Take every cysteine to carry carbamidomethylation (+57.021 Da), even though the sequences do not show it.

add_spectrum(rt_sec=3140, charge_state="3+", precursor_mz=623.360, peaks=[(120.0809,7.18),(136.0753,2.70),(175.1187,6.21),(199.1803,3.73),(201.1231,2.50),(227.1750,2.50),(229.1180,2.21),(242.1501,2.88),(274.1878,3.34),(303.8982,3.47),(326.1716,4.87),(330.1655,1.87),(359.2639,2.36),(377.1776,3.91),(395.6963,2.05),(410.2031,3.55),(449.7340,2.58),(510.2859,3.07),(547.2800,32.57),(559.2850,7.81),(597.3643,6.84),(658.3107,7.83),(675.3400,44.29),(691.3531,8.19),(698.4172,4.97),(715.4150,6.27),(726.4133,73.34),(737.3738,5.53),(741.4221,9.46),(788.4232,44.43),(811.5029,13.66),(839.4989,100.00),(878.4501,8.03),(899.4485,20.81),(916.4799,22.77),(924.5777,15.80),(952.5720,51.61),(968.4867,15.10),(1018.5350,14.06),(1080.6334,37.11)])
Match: VRDLLELIQLQGLSDR
ID confidence: near certain
Mods: none; Elemental formula: C81H142N24O26; Monoisotopic mass: 1867.0527 Da; Intensity explained: 81%; Bond coverage: 9 of 15; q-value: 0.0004; From protein: ABC transporter domain-containing protein (PPAR00522_LOCUS5800, A0A7S0UQV4); Observed mass: 1867.058 Da
Peak annotations: 175.1187 (y(1)+); 377.1776 (y(3)+); 547.2800 (y(5)+); 675.3400 (y(6)+); 788.4232 (y(7)+); 916.4799 (y(8)+); 597.3643 (b(5)+); 726.4133 (b(6)+); 839.4989 (b(7)+); 952.5720 (b(8)+); 1080.6334 (b(9)+); 658.3107 (y(6)-NH3+); 899.4485 (y(8)-NH3+); 449.7340 (y(8)-H2O++); 120.0809 (b(2)-NH3++); 698.4172 (a(6)+); 811.5029 (a(7)+); 199.1803 (internal LL-CO); 201.1231 (internal LS); 227.1750 (internal LL); 229.1180 (internal DL); 242.1501 (internal IQ)

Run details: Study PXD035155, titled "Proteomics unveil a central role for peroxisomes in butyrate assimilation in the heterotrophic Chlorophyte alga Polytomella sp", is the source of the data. In terms of species, the sample is from Polytomella sp. SAG 198.80. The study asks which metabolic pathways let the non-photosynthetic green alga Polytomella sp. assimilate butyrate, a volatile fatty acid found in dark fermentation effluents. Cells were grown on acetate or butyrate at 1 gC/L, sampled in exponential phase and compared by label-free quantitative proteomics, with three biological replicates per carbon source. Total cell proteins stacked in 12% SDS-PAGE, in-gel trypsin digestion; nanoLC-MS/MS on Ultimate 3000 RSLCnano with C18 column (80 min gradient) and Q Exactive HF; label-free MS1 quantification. Sample details: strain: SAG 198.80; material: cells; medium: HAP medium with acetate (1 gC/L); time: exponential growth phase. Digest: trypsin. Instrument for these spectra: Q Exactive HF.